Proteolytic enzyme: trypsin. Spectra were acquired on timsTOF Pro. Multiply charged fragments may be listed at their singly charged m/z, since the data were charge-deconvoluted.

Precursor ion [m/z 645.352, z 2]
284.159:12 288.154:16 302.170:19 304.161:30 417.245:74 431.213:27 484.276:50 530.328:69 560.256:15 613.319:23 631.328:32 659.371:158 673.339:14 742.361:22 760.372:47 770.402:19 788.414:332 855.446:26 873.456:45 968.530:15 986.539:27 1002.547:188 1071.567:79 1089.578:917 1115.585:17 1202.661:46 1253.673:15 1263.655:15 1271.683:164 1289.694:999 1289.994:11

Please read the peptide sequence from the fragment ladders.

The uncharged mass of the precursor at m/z 645.352 (2+) is 1288.689 Da.

y series, C-terminal residue first, counted from water plus a proton (19.018):
y2 304.161: +285.143 = a gap consistent with E + R, or V + W
y3 417.245: +113.084 = L/I
y4 530.328: +113.083 = L/I
y5 659.371: +129.043 = E
y6 788.414: +129.043 = E
y ion 1002.547: +214.133 = a gap consistent with L/I + T
y ion 1089.578: +87.031 = S
y ion 1202.661: +113.083 = L/I
Gap between the last y ion and the whole peptide (MH+): 87.04 = S

Take a proton (1.007) as the start and read the b series from the N-terminus:
b ion 288.154: +287.147 = a gap consistent with M + R, or T + W
b ion 631.328: +343.174 = a gap (residues unknown)
b ion 760.372: +129.044 = E
b ion 873.456: +113.084 = L/I
b ion 986.539: +113.083 = L/I
b ion 1115.585: +129.046 = E
Taking water and the last b ion from MH+ leaves 156.10 = R

From these steps alone: SLS(214.133 Da)EELLER. Leu and Ile weigh the same, so both are written L.

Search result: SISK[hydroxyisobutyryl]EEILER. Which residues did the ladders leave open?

K[hydroxyisobutyryl] weighs 214.132, for the gap of 214.133.
Whole peptide: calculated 1288.687 Da, measured 1288.689.

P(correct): 90%
What each peak is: internal SK[hydroxyisobutyryl]-H2O at 284.159, b3 at 288.154, internal SK[hydroxyisobutyryl] at 302.170, y2 at 304.161, y3 at 417.245, internal SK[hydroxyisobutyryl]E at 431.213, b4-H2O at 484.276, y4 at 530.328, internal SK[hydroxyisobutyryl]EE at 560.256, b5-H2O at 613.319, b5 at 631.328, y5 at 659.371, b6-H2O at 742.361, b6 at 760.372, y6-H2O at 770.402, y6 at 788.414, b7-H2O at 855.446, b7 at 873.456, b8-H2O at 968.530, b8 at 986.539, y7 at 1002.547, y8-H2O at 1071.567, y8 at 1089.578, b9 at 1115.585, y9 at 1202.661, p at 1289.694